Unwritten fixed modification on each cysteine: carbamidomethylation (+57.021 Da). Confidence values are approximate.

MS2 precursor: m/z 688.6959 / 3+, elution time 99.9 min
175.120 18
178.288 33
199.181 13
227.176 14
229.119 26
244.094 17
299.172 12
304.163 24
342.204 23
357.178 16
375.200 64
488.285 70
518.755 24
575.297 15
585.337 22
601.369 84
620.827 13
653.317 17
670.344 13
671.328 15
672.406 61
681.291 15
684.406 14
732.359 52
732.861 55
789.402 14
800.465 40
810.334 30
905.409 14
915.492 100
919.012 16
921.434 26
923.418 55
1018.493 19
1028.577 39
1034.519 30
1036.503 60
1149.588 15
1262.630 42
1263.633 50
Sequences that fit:
* FSEW[Dioxidation]VELLLDQALLAER (moderate, 80%)
* none of these (very weak, 20%)
Observed mass: 2063.066 Da
Matched peaks:
y1 +R 175.120
y2 +E 304.163
y3 +A 375.200
y4 +L 488.285
y5 +L 601.369
y6 +A 672.406
y7 +Q 800.465
y8 +D 915.492
y9 +L 1028.577
b5 681.291
b6 +E 810.334
b7 +L 923.418
b8 +L 1036.503
b9 +L 1149.588
b7-H2O 905.409
b8-H2O 1018.493
int LL-CO 199.181
int LL 227.176
int VE 229.119
int DQ 244.094
int VEL 342.204
int LDQ 357.178

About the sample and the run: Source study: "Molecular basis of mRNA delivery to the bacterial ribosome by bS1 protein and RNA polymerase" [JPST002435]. Species of origin: Escherichia coli. Sample details: fraction: peptide SEC fraction 8. The peptides come from proteins digested with trypsin. Instrument: Orbitrap Fusion Lumos; fragmentation: HCD.